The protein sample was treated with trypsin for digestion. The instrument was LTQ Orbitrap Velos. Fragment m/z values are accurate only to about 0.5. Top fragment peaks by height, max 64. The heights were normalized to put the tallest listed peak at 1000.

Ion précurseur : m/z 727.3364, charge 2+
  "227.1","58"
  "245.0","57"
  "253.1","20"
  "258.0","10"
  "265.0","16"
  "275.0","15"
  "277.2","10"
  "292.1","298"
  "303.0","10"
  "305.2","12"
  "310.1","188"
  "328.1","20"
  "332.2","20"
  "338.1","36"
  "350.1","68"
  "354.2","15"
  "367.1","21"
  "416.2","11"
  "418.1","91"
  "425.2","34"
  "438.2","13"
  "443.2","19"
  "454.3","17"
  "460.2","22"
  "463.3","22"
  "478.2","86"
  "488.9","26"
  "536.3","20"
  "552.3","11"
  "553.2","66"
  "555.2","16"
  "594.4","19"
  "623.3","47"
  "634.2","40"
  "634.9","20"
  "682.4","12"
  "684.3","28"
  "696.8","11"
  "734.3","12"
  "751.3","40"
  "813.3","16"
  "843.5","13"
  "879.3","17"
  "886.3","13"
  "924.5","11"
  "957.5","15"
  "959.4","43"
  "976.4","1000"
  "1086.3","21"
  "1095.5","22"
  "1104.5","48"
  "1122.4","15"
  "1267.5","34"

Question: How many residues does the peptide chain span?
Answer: Residue count: 12.

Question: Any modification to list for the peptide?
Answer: Yes, the peptide bears carbamidomethylation on C8.

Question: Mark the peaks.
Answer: 463.3 = y4, 623.3 = y5 +C[Carbamidomethyl], 751.3 = y6 +Q, 976.4 = y8 +PQ, 488.9 = y8^2, 1267.5 = y10 +YQ, 634.2 = y10^2, 350.1 = b3 +SVY, 478.2 = b4 +Q, 1122.4 = b9, 959.4 = y8-17, 460.2 = b4-18

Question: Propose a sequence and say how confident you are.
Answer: SVYQPQQC[Carbamidomethyl]MNAK [99%]

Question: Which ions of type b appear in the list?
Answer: b3, b4 and b9.

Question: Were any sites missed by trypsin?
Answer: The peptide contains none.

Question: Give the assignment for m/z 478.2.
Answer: The peak at m/z 478.2 belongs to b4, i.e. the first 4 residues (SVYQ), charge 1+.